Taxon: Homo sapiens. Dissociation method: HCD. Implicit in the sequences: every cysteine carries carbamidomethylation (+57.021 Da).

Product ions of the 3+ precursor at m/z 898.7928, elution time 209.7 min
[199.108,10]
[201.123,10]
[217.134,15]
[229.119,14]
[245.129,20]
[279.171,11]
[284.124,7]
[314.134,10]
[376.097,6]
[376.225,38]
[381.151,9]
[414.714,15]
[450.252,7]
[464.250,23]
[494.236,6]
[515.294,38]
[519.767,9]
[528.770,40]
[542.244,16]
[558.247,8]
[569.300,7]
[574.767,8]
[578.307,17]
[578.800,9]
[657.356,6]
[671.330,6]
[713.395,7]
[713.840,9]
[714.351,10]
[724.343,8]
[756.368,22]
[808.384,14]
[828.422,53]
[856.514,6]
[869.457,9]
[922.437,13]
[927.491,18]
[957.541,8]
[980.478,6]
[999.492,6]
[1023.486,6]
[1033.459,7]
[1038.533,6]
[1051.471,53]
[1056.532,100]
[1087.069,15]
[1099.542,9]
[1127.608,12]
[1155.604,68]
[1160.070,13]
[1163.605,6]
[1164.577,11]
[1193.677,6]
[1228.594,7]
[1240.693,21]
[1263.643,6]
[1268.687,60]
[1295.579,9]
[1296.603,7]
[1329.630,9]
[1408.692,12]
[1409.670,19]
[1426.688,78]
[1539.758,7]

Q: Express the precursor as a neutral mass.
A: 2693.357 Da, which is the difference m/z − 1.00728 multiplied by 3.

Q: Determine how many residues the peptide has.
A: It contains 24 residues.

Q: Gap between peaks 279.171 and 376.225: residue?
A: The gap equals 97.054 and corresponds to proline (P), which has a residue mass of 97.053.

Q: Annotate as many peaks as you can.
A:
279.171  y2 +FL
376.225  y3 +P
756.368  y6 +HNE
869.457  y7 +I
1099.542  y9 +TE
1228.594  y10 +E
1329.630  y11 +T
1426.688  y12 +P
713.840  y12(2+)
1539.758  y13 +L
515.294  b5
713.395  b7 +PT
828.422  b8 +D
414.714  b8(2+)
927.491  b9 +V
464.250  b9(2+)
1056.532  b10 +E
528.770  b10(2+)
1155.604  b11 +V
578.307  b11(2+)
1268.687  b12 +L
1038.533  b19(2+)
1160.070  b21(2+) +NE
980.478  y8-H2O
1409.670  y12-NH3
519.767  b10-H2O(2+)
569.300  b11-H2O(2+)
1127.608  a11
1240.693  a12
199.108  int. PT
201.123  int. SI
217.134  int. PF-CO
229.119  int. VE
245.129  int. PF
314.134  int. PTD
381.151  int. HNE
494.236  int. EIHN
542.244  int. PTDVE
671.330  int. PTETEI

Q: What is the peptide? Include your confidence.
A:
1. TRGSIPTDVEVLPTETEIHNEPFL, probability 99%

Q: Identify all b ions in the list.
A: b5, b7, b8, b9, b10, b11, b12, b19 and b21.

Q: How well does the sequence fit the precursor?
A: Calc. m/z 898.7922, error +0.6 ppm.

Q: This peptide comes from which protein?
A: Proliferation marker protein Ki-67 (MKI67, P46013), residues 422 to 445.

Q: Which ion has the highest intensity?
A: The peak at m/z 1056.532 is assigned to b10, which represents the first 10 residues (TRGSIPTDVE), charge 1+.